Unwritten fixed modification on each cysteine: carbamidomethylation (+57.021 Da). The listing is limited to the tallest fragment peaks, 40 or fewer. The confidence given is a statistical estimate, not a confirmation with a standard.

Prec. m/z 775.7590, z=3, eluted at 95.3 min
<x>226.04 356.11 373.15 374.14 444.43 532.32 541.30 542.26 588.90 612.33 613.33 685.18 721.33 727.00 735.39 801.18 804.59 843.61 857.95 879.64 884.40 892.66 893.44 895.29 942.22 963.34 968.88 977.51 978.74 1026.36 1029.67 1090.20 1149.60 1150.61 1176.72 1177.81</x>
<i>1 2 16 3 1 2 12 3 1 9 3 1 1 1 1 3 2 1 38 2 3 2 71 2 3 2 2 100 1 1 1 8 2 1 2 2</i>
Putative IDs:
  MLKSLGYDQIPVRVLAPAPQE, 90%
PTMs: none | Elemental formula: C105H173N27O30S | Matched intensity: 85% | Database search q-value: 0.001 | Protein match: Small ribosomal subunit protein eS17A (rps1701, O42984) | Neutral mass: 2324.255 Da | Order not shown by the fragments: M1-I10, P11-V14, P17-A18, P19-E21
Fragment annotation: y3 373.15, y3 13C 374.14, y5 541.30, y5 13C 542.26, y6 612.33, b14++ 801.18, b15++ 857.95, b16++ 893.44, y18++ or b18++ 977.51, b10 1149.60, b10 13C 1150.61, y11 1176.72, y11 13C 1177.81

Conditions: The specimen is from Schizosaccharomyces pombe OY26. Recorded for this sample: strain: oy26; material: whole cell lysate; extract: in-gel digest with GluC. Peptides were generated by digestion with Glu-C. Instrument used: LTQ Orbitrap Elite. Fragmentation used: CID. MS2 resolution: low (0.5 m/z tolerance).